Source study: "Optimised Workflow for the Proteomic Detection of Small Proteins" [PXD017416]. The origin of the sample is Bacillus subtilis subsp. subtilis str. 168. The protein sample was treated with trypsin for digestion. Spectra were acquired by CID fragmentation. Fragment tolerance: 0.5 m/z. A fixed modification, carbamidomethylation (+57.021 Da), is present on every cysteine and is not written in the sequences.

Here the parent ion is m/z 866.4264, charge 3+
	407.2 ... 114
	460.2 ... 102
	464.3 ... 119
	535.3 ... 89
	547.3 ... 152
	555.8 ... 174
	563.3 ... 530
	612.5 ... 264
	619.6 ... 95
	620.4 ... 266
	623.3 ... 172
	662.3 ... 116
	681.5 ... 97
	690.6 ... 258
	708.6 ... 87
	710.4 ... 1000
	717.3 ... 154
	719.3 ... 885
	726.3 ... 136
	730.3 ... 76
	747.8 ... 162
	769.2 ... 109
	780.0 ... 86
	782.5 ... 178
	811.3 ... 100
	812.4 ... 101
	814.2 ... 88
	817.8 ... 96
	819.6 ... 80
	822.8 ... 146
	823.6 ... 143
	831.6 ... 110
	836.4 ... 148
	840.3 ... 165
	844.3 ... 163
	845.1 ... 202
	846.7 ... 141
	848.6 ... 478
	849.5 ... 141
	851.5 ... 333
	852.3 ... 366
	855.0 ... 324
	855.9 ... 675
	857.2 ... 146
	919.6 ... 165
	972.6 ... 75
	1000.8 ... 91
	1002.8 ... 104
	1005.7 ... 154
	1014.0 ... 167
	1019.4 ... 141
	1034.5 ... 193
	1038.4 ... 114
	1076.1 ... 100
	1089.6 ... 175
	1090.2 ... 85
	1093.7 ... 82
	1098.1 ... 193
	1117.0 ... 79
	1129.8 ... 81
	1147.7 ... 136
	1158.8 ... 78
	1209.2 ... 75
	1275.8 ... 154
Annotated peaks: 535.3 [y14^3] | 555.8 [b9^2] | 612.5 [b10^2] | 662.3 [b11^2 or y17^3] | 681.5 [y5] | 690.6 [b12^2] | 726.3 [b13^2] | 782.5 [y6] | 840.3 [b15^2] | 848.6 [b7] | 849.5 [b7 iso1] | 919.6 [y7] | 1034.5 [y8] | 1093.7 [b9-NH3] | 1098.1 [b19^2] | 1147.7 [y9] | 1275.8 [y11]
Matches: {"(carb)-LAERTPHFDLVGAIDHTYDQQK": "60%", "something else": "40%"}